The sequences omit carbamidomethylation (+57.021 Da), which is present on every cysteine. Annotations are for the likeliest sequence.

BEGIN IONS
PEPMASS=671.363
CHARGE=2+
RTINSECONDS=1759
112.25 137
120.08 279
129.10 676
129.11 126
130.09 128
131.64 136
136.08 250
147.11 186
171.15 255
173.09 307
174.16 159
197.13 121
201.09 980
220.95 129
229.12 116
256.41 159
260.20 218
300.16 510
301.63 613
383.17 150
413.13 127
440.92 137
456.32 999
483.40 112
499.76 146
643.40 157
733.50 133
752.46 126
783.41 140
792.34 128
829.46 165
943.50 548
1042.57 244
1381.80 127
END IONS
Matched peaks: 129.10 (y1-18), 130.09 (y1-17), 147.11 (y1), 173.09 (a2), 197.13 (internal VP), 201.09 (b2), 229.12 (internal EV), 260.20 (y2), 300.16 (b3), 456.32 (y4), 829.46 (y7), 943.50 (y8), 1042.57 (y9)
Call: AEVVNNCVPVLK [very strong, 99%]
Modified residues: only the fixed ones; Share of listed intensity explained: 58%; Peptide ends: one end was not made by the enzyme; Residues the ladder does not order: A1-E2, N6-V8, P9-V10

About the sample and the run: The protease used was trypsin. Which instrument and fragmentation? Q Exactive HF-X and HCD.